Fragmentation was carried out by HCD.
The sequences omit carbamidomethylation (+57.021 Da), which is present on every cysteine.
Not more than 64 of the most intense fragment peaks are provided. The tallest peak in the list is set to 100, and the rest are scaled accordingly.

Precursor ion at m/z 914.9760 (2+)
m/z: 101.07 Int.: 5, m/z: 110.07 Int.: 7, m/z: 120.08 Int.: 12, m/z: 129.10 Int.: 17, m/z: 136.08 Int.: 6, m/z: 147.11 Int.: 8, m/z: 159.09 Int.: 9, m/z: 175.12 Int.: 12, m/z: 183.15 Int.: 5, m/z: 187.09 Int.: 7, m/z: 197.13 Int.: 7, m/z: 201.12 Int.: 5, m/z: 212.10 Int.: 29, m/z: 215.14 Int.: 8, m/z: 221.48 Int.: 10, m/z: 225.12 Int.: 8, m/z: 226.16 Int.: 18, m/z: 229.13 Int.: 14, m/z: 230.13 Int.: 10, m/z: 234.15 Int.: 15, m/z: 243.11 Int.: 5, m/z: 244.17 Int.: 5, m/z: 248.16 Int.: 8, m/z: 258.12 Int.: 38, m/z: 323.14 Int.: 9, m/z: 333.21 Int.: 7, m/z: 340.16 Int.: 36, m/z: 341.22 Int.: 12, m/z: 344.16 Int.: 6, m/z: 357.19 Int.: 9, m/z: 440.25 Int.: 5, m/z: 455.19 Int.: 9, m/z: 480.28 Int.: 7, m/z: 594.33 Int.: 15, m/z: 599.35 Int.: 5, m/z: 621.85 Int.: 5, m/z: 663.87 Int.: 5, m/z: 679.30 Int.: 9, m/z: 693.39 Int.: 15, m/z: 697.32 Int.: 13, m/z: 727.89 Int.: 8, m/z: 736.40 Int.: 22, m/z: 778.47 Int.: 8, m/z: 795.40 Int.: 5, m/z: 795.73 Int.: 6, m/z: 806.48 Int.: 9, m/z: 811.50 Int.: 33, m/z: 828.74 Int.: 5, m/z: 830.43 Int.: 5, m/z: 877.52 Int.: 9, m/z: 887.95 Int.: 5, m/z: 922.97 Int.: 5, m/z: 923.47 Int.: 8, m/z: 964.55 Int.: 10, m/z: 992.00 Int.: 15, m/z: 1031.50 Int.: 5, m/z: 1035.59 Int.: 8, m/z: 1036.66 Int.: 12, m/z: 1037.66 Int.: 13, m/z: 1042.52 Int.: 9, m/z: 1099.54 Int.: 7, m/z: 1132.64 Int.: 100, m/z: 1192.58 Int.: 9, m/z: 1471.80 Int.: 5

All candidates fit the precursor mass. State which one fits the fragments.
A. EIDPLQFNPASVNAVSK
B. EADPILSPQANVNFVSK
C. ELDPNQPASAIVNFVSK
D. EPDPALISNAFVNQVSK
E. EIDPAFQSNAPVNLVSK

Selected: C, ELDPNQPASAIVNFVSK. The b and y ions that match come to 5 for A, 6 for B, 14 for C, 4 for D and 5 for E.

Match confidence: 0.99
Peaks accounted for: 147.11 y1, 234.15 y2, 333.21 y3, 480.28 y4, 594.33 y5, 693.39 y6, 806.48 y7, 877.52 y8, 964.55 y9, 1035.59 y10, 1132.64 y11, 1471.80 y14, 736.40 y14²⁺, 697.32 b6, 129.10 y1-H2O, 621.85 y12-H2O²⁺, 727.89 y14-NH3²⁺, 225.12 b2-H2O, 679.30 b6-H2O, 215.14 a2, 340.16 int PNQ, 440.25 int PASAI, 455.19 int DPNQ, 101.07 imm. Q, 120.08 imm. F